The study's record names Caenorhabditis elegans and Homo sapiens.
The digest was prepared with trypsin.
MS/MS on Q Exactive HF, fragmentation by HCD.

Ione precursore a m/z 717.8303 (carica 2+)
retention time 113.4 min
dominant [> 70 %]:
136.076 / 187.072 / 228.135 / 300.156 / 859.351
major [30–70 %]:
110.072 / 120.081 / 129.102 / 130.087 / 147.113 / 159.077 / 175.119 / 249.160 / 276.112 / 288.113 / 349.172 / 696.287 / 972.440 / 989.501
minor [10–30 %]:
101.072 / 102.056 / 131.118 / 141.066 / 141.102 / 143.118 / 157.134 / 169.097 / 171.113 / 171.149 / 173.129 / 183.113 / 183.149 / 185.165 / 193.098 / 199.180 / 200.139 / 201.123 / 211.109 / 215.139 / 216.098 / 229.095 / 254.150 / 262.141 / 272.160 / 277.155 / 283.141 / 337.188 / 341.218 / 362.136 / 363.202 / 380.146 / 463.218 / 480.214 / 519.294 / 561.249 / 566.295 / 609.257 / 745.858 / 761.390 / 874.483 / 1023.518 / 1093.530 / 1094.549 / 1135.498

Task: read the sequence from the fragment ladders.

Neutral mass 1433.646 Da (precursor m/z 717.8303, 2+).

Take water plus a proton (19.018) as the start and read the y series from the C-terminus:
y1 147.113: +128.095 = K
y2 262.141: +115.028 = D
y3 349.172: +87.031 = S
y4 480.214: +131.042 = M
y5 609.257: +129.043 = E
y6 696.287: +87.030 = S
y7 859.351: +163.064 = Y
y8 972.440: +113.089 = L/I
y9 1135.498: +163.058 = Y
What remains between the final y ion and the whole peptide (MH+)? 299.16 = tentatively L/I + W, order unknown

b ions: N-terminus first, starting mass one proton (1.007):
b 187.072: +186.065 = tentatively W, or A + D, or E + G, order unknown
b 300.156: +113.084 = L/I
b 463.218: +163.062 = Y

Sequence with mass gaps: {186.065}LYLYSEMSDK. L = Leu or Ile.

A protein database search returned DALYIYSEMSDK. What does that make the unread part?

DA weighs 186.064, for the gap of 186.065.
The whole peptide comes to 1433.638 Da, against 1433.646 measured.

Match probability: 0.99
Fragment annotation:
  102.056 immonium E
  129.102 y1-18
  130.087 y1-17
  136.076 immonium Y
  147.113 y1
  159.077 a2
  187.072 b2
  249.160 internal LY-28
  262.141 y2
  272.160 a3
  277.155 internal LY
  300.156 b3
  349.172 y3
  362.136 internal YSE-18
  380.146 internal YSE
  463.218 b4
  480.214 y4
  609.257 y5
  696.287 y6
  859.351 y7
  972.440 y8
  1135.498 y9